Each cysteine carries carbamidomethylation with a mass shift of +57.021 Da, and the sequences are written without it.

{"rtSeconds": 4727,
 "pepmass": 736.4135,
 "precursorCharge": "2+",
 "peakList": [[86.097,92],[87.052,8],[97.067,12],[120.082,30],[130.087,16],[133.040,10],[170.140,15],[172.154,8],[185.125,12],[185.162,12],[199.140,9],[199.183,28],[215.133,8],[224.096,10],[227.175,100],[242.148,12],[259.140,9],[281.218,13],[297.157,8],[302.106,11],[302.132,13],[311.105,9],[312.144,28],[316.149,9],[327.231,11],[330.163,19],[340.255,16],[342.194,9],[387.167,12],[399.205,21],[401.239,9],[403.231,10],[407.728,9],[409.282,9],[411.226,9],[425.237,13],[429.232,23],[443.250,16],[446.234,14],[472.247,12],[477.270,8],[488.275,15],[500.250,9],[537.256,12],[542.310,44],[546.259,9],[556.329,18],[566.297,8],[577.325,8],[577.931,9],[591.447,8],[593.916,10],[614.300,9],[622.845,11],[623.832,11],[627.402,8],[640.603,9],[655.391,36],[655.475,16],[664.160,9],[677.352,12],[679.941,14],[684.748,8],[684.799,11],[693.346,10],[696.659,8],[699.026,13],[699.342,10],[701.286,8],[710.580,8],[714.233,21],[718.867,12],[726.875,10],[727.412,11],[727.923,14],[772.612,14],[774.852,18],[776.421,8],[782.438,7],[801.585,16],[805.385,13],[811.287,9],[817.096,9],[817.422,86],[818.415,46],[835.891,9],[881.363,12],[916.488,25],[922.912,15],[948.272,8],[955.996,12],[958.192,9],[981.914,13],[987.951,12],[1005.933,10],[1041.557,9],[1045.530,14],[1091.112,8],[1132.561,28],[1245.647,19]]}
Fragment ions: y4 (488.275), y7 +PTM (817.422), y8 +V (916.488), y9 +E (1045.530), y10 +S (1132.561), y11 +I (1245.647), b2 +IL (227.175), b3 +I (340.255), b5 +SE (556.329), b6 +V (655.391), b4-H2O (409.282), a2 (199.183), a6 (627.402), parent-H2O²⁺ (727.412), SEV internal (316.149), ISE internal (330.163), ISEV internal (429.232), LISE internal (443.250), immonium L/I (86.097)
Proposed peptide: ILISEVPTMAIER (prob. 0.99)
Intensity explained: 37%; Backbone bonds with an ion: 6 of 12; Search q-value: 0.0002

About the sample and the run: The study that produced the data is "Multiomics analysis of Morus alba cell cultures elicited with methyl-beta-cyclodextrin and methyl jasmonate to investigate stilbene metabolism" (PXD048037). The analysed material came from Morus alba. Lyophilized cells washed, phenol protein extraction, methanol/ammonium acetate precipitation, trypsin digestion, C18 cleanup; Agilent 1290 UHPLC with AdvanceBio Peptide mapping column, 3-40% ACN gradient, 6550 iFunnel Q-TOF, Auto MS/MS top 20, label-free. Experimental condition: material: suspension culture cells; extract: total protein, phenol extraction, tryptic digest. Digestion: trypsin. The fragmentation method was CID, and the measurements were made on 6550 iFunnel Q-TOF LC/MS.